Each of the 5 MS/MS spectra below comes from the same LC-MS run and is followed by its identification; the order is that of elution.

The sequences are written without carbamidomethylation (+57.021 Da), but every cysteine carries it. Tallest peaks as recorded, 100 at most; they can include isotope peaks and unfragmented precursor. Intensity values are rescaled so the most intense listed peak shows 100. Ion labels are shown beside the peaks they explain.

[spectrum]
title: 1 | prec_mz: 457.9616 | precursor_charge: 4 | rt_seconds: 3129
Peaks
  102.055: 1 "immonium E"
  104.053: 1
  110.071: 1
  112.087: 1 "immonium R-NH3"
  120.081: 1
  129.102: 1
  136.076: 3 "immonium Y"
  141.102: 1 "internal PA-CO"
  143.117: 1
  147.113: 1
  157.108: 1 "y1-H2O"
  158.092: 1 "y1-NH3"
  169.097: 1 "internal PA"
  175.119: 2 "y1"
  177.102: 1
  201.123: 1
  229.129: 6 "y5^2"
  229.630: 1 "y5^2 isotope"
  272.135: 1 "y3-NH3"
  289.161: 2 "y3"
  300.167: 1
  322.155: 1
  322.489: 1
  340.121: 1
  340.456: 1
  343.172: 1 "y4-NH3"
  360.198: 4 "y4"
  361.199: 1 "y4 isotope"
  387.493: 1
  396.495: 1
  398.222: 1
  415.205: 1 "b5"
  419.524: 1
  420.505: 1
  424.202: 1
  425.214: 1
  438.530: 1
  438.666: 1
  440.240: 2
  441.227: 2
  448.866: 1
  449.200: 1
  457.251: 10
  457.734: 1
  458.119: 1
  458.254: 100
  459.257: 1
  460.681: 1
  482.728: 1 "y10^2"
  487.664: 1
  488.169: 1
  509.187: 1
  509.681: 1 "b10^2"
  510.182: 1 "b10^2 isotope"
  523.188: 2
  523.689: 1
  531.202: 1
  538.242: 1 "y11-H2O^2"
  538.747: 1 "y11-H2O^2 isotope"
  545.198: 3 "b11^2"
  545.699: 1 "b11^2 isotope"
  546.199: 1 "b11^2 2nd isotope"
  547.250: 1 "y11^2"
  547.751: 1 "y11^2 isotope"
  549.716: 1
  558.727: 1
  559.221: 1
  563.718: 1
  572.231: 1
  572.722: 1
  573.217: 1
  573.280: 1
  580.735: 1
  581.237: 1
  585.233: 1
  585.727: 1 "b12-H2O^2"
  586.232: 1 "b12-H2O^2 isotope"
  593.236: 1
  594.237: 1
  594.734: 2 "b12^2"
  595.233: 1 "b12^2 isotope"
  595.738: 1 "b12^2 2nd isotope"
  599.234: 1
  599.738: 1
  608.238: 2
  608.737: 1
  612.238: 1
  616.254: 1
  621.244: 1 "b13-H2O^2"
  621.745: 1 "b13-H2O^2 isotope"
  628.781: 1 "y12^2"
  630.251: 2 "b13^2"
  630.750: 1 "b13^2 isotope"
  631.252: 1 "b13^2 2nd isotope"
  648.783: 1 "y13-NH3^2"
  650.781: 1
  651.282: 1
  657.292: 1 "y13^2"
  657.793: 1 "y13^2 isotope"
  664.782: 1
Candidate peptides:
1. GRGGSTGYEDAVALPAGGR and a calcium ion in place of two protons (+37.947 Da), position not fixed by the fragments (probable, 90%)

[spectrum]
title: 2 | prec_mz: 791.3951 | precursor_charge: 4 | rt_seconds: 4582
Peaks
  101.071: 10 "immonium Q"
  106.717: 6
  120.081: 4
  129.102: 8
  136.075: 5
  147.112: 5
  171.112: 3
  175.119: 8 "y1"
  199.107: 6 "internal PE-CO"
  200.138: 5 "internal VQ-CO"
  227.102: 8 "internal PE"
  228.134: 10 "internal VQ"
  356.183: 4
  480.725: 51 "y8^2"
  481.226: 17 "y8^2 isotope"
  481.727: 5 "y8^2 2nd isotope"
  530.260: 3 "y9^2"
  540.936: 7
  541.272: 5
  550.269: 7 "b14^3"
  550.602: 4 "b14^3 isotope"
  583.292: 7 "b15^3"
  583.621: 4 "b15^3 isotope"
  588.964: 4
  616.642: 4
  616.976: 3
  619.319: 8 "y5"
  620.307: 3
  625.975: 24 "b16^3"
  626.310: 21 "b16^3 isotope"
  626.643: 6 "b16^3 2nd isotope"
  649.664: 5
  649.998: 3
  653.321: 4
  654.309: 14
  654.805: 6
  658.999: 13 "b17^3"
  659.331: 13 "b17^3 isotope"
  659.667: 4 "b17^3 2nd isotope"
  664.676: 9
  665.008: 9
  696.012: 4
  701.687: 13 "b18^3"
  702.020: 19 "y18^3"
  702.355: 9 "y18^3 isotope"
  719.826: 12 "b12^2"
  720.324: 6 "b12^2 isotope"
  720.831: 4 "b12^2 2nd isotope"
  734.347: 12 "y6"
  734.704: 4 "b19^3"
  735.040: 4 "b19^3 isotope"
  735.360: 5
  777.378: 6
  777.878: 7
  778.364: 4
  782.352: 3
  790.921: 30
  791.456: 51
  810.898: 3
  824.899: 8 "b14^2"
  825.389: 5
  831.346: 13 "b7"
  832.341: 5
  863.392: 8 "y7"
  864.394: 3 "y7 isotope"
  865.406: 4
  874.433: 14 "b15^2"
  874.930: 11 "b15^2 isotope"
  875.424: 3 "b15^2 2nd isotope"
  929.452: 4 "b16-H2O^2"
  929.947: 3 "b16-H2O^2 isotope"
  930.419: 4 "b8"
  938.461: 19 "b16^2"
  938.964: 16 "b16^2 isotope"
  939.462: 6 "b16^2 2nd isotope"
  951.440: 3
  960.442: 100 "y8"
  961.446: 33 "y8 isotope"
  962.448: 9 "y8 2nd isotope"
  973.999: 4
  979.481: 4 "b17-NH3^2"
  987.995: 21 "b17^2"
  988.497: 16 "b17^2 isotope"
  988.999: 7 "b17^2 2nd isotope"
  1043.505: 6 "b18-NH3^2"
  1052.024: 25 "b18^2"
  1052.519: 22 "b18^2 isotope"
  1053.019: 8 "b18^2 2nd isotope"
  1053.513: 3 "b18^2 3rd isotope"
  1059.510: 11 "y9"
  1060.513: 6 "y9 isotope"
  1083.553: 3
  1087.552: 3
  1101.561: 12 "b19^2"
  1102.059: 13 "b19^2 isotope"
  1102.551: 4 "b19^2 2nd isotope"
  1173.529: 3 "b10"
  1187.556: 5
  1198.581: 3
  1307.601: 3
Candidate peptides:
1. ERDEVSDVKDQHPIVQVQVPEDMEAIR via the M+1 peak (secure, 99%)
Share of listed intensity explained: 74%

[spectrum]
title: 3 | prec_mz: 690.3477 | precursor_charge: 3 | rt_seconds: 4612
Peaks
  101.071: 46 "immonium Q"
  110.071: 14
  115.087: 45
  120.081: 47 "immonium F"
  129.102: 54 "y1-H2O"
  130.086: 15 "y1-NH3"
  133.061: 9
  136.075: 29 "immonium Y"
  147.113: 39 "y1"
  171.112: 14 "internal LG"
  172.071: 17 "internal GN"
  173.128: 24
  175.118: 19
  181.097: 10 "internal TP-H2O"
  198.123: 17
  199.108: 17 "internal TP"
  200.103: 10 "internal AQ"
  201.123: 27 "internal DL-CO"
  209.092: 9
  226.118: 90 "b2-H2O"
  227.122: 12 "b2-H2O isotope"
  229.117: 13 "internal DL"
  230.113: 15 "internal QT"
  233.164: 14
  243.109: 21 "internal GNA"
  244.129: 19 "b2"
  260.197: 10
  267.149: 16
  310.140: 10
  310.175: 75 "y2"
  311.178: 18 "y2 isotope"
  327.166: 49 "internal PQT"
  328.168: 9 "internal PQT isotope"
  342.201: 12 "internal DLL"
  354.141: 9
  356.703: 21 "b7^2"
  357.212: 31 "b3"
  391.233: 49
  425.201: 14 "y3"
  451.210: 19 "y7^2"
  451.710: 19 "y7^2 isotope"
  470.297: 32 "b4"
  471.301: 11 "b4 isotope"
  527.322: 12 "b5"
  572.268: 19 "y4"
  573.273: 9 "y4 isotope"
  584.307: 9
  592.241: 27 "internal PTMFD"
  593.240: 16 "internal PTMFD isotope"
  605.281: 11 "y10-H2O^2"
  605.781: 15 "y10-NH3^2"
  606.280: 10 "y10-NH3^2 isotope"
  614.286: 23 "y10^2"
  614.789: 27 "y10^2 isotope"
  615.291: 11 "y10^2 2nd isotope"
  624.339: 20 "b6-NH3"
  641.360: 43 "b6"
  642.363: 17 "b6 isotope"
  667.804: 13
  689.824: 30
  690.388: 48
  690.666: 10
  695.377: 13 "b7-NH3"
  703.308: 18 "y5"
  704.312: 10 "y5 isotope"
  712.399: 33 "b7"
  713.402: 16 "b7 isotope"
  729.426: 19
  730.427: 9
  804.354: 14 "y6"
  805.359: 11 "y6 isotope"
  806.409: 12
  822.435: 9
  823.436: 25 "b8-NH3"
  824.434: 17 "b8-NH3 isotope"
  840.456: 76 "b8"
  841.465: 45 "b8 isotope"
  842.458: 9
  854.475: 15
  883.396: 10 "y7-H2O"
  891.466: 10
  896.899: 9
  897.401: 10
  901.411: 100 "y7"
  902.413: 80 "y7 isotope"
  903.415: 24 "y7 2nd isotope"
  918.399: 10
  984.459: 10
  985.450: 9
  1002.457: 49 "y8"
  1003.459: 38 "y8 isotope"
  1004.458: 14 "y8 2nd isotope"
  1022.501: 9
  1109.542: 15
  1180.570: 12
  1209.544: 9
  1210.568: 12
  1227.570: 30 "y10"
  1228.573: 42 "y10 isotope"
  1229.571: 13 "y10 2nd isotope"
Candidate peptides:
1. KDLLGNAQPQTPTMFDYK via the M+2 peak (secure, 99%)
Share of listed intensity explained: 76%

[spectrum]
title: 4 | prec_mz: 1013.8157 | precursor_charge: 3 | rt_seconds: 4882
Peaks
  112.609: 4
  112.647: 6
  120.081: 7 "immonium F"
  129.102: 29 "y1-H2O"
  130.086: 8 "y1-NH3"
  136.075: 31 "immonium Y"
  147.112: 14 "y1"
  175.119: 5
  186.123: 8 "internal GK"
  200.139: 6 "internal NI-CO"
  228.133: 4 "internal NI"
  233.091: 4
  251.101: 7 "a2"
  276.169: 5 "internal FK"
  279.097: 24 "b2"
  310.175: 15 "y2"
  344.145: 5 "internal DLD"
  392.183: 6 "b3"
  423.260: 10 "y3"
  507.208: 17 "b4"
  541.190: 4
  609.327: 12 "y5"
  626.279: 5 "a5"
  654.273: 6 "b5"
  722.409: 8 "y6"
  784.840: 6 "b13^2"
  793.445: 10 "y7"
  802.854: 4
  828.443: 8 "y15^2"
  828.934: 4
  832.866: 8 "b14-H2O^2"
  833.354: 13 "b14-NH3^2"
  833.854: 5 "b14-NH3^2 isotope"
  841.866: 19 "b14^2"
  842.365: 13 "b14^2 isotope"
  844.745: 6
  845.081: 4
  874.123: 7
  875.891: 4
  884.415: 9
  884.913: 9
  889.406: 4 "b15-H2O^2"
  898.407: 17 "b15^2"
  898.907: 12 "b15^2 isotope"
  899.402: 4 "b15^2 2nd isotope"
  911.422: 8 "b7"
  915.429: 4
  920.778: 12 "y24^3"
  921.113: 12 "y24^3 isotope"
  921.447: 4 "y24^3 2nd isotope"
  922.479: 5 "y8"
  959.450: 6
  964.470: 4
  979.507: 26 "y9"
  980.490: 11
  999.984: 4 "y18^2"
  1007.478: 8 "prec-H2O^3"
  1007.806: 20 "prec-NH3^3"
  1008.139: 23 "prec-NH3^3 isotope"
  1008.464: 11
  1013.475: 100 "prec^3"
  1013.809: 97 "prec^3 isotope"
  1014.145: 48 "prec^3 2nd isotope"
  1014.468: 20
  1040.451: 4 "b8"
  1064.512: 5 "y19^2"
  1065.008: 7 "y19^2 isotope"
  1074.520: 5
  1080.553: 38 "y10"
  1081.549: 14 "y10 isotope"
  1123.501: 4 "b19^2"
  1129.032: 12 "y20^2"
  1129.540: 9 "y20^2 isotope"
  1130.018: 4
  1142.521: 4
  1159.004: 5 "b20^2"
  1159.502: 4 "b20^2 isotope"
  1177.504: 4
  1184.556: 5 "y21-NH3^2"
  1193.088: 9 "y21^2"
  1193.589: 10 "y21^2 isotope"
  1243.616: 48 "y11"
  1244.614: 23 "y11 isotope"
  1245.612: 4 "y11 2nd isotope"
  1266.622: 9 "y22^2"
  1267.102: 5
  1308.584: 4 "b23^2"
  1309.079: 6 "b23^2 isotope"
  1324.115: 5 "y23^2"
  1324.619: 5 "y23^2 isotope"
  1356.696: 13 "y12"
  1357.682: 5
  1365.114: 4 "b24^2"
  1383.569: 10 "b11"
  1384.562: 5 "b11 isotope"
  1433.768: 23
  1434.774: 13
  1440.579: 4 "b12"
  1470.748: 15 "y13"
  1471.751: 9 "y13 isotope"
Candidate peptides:
1. YDLDFKEENNDGKNIYTGEALGELYK via the M+1 peak (secure, 99%)
Share of listed intensity explained: 84%

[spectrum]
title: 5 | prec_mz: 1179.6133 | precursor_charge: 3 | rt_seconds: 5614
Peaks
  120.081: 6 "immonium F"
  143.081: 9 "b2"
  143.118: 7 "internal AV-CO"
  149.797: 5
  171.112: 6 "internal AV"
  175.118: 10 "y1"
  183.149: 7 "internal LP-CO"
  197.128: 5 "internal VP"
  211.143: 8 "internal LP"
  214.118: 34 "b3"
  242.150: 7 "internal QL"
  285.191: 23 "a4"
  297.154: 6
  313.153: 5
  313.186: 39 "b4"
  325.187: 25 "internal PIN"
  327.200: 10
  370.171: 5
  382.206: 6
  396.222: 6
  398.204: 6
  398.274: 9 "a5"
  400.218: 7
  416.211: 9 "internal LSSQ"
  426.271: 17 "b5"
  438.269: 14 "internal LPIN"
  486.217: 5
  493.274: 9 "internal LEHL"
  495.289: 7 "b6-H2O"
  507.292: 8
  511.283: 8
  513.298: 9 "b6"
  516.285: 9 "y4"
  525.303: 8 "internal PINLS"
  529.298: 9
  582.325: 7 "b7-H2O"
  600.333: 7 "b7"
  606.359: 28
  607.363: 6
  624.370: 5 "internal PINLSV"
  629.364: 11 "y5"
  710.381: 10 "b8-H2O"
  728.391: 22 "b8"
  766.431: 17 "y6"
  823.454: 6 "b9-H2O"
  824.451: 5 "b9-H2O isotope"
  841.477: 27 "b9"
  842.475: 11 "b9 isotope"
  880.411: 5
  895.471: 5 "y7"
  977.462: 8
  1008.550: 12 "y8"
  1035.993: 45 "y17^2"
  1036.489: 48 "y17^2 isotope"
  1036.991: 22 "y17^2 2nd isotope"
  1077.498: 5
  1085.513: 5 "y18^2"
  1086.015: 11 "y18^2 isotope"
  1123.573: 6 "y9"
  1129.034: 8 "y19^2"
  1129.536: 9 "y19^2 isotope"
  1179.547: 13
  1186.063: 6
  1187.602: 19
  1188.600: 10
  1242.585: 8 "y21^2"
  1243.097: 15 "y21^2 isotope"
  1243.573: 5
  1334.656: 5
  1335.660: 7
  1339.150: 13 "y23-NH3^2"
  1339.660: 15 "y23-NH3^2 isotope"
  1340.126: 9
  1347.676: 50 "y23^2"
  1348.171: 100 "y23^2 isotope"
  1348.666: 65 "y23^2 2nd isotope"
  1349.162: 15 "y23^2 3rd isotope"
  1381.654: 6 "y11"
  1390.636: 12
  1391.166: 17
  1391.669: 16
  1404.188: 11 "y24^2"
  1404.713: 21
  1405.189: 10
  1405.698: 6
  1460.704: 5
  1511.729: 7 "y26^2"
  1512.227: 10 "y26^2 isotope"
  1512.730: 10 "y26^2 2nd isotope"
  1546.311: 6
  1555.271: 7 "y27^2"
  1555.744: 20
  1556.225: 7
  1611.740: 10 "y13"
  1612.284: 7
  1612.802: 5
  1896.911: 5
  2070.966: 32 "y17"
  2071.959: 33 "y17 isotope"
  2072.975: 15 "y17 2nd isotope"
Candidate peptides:
1. AAAVLSSQLPINLSVPSQFTEEEDLEHLNNLR via the M+2 peak (probable, 90%)
2. AAAVLSSQLPIN[+0.9840]LSVPSQFTEEEDLEHLNNLR via the M+1 peak (outside chance, 10%)
A deamidated peptide is hard to tell from a heavier isotope of the unmodified one.
Share of listed intensity explained: 74%

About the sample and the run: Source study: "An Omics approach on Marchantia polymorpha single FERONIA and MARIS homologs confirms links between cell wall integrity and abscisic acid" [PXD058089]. The sample under study is from Marchantia polymorpha. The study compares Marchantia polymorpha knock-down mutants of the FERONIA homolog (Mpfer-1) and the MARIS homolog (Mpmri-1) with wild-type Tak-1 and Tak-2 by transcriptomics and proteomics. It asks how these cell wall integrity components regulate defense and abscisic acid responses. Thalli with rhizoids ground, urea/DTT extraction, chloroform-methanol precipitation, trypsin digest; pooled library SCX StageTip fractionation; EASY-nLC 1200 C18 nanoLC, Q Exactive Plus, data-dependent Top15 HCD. Recorded for this sample: run type: fraction series; material: thallus with rhizoids; pooled conditions: Tak-1, Tak-2, Mpfer-1, Mpmri-1; extract: strong cation exchange fractionation; fraction: SCX fraction 8. Cleaved with trypsin. Measured on Q Exactive Plus (HCD).